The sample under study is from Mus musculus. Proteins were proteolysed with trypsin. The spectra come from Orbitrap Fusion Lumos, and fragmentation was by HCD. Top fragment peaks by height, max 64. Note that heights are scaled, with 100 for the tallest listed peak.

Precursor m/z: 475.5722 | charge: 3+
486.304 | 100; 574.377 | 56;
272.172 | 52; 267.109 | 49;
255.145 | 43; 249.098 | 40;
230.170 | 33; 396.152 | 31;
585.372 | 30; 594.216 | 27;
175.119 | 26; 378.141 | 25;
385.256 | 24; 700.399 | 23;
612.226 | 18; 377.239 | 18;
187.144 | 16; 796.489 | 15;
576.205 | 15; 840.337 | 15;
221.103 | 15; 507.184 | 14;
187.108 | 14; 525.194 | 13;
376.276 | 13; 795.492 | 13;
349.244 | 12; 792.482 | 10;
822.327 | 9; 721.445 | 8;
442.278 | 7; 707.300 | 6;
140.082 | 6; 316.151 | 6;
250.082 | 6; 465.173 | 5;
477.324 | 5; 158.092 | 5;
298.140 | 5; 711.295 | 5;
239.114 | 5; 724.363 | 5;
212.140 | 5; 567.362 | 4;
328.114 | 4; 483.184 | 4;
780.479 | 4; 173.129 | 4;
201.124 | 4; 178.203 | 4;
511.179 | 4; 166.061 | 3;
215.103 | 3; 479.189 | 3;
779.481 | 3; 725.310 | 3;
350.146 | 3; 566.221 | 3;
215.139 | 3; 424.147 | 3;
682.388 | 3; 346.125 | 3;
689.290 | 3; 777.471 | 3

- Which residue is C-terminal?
  Arginine, i.e. R.

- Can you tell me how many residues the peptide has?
  12 residues.

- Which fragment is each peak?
  * 158.092 = y1-17
* 173.129 = int SL-28
* 175.119 = y1
* 187.108 = int DV-28
* 187.144 = int TI-28
* 201.124 = int SL
* 215.103 = int DV
* 215.139 = int TI
* 239.114 = a2
* 249.098 = b2-18
* 255.145 = y2-17
* 267.109 = b2
* 272.172 = y2
* 298.140 = int SLD-18
* 316.151 = int SLD
* 328.114 = int EES-18
* 346.125 = int EES
* 378.141 = b3-18
* 385.256 = y3
* 396.152 = b3
* 483.184 = int HEES
* 486.304 = y4
* 507.184 = b4-18
* 525.194 = b4
* 567.362 = y5-18
* 585.372 = y5
* 594.216 = b5-18
* 612.226 = b5
* 682.388 = y6-18
* 700.399 = y6
* 707.300 = b6-18
* 725.310 = b6
* 822.327 = b7-18
* 840.337 = b7

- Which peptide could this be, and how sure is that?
  EHEESLDVTIPR
Match confidence: 0.99

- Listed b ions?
  b2, b3, b4, b5, b6 and b7.

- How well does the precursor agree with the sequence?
  Compared with the calculated m/z (475.5721), the error amounts to +0.3 ppm.

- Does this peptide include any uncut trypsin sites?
  None.

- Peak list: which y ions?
  y1, y2, y3, y4, y5 and y6.